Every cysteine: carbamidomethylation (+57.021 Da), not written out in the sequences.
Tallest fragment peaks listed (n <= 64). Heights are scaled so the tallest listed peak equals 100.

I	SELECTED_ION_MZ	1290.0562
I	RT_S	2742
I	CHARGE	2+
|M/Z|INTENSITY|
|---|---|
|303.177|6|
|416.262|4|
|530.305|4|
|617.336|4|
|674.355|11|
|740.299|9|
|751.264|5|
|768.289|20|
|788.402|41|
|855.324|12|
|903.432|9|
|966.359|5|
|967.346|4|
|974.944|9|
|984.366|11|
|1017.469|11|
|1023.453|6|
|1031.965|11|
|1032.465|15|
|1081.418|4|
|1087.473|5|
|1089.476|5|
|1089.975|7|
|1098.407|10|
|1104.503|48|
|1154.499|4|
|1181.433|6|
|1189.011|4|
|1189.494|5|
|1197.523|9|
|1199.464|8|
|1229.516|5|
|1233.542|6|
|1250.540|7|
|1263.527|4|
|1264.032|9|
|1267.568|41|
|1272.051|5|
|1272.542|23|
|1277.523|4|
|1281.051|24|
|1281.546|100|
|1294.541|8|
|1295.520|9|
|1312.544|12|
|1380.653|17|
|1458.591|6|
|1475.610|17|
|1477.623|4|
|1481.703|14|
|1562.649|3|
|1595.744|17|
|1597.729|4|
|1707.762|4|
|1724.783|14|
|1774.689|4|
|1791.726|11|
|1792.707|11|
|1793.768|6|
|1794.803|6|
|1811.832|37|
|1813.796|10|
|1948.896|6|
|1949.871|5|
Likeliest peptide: NASEDNHSENTLYSNDNGSNLQR
Match confidence: 99%
Next best: none
Modifications: none | Molecular formula: C101H155N35O45 | Monoisotopic mass: 2578.0916 Da | Intensity explained: 86% | Backbone bonds with an ion: 19 of 22 | Observed mass: 2578.098 Da | Stretches of unproven order: N1-A2, S3-E4, Q22-R23
Interpreted peaks:
303.177  y2
416.262  y3
530.305  y4
617.336  y5
674.355  y6
788.402  y7
903.432  y8
1017.469  y9
1104.503  y10
1267.568  y11
1380.653  y12
1481.703  y13
1595.744  y14
1724.783  y15
1811.832  y16
1948.896  y17
974.944  y17++
1031.965  y18++
1089.476  y19++
1197.523  y21++
768.289  b7
855.324  b8
984.366  b9
1098.407  b10
1199.464  b11
1312.544  b12
1475.610  b13
1562.649  b14
1791.726  b16
1087.473  y10-NH3
1250.540  y11-NH3
1707.762  y15-NH3
1794.803  y16-NH3
1023.453  y18-NH3++
1189.011  y21-NH3++
751.264  b7-NH3
966.359  b9-H2O
967.346  b9-NH3
1181.433  b11-H2O
1294.541  b12-H2O
1295.520  b12-NH3
1458.591  b13-NH3
1774.689  b16-NH3
740.299  a7
1281.051  prec-H2O++
1281.546  prec-NH3++
1032.465  y18++ iso1
1089.975  y19++ iso1

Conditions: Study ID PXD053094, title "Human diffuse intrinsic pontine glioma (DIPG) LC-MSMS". Origin (species): Homo sapiens. Protease used: trypsin. Fragmentation: HCD; instrument: Q Exactive HF.